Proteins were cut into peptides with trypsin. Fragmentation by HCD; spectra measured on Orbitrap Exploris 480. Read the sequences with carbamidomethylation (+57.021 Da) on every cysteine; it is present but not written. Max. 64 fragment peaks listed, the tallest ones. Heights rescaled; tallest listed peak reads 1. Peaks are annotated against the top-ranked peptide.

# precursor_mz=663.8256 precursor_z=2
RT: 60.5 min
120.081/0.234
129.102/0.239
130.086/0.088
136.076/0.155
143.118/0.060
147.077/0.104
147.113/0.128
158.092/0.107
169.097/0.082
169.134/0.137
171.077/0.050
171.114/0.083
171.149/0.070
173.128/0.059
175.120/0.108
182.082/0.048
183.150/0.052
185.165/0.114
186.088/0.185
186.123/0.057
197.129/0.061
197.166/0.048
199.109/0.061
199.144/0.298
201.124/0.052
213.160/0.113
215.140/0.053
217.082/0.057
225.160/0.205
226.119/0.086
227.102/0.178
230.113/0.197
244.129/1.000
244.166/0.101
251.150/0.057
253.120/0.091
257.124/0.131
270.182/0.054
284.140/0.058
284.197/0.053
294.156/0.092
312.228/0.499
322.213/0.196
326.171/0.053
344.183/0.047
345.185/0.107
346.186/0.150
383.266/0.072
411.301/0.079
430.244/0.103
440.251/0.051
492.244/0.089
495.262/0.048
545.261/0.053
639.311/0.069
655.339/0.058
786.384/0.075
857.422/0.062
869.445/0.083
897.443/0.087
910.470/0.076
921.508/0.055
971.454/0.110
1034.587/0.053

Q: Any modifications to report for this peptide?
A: Modifications to report: none.

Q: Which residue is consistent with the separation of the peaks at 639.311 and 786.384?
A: The spacing comes out at 147.073. That corresponds to phenylalanine (F), residue mass 147.068.

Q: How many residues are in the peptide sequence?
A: 14 residues in total.

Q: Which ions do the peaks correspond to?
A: [(147.113, "y1 +K"), (492.244, "y6"), (639.311, "y7 +F"), (786.384, "y8 +F"), (857.422, "y9 +A"), (971.454, "y10 +N"), (186.088, "b2 +NA"), (257.124, "b3 +A"), (129.102, "y1-H2O"), (130.086, "y1-NH3"), (186.123, "y2-H2O"), (158.092, "a2"), (120.081, "F immonium")]

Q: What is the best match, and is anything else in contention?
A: NAAVNAFFSGGSGK
Estimated confidence: 99%